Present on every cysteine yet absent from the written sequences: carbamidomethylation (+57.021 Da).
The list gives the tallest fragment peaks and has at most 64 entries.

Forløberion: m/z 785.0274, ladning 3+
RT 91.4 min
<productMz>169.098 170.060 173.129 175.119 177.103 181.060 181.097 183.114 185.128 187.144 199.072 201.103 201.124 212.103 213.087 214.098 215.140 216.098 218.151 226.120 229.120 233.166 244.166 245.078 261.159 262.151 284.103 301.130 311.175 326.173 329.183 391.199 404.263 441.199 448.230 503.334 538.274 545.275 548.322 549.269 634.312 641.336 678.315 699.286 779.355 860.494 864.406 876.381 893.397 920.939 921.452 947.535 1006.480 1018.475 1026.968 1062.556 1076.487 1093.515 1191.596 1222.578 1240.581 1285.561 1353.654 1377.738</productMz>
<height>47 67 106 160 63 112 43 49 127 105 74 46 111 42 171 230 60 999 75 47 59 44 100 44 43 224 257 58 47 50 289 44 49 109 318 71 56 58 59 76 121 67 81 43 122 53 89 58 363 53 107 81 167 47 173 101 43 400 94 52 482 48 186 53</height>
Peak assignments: 404.263 (y3 +TRK), 503.334 (y4 +V), 860.494 (y8), 947.535 (y9 +S), 1062.556 (y10 +D), 1191.596 (y11 +E), 864.406 (y15 2+), 920.939 (y16 2+ +I), 1026.968 (y18 2+ +PD), 301.130 (b2 +WN), 1018.475 (y18-NH3 2+), 284.103 (b2-NH3), 779.355 (precursor-NH3 3+)
Possible sequences:
  WNPDIDEEYEDSSGNVVTRK (90%)
PTMs: none; Precursor error: +4.1 ppm; Cleavages seen: 9 of 19; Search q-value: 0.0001; Protein: Matrin-type domain-containing protein (prp-9, Q22469); Protein positions: 470-489; Neutral mass: 2352.060 Da
Probably mixed in: SQIFSINTETGESR (2+, m/z 784.88): 175.119 (y1), 216.098 (b2), 262.151 (y2), 329.183 (b3), 893.397 (y8), 1006.480 (y9), 1093.515 (y10), 1240.581 (y11)

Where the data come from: The study's record names Caenorhabditis elegans and Homo sapiens. Digest: trypsin. Spectra from Q Exactive HF, fragmentation method HCD.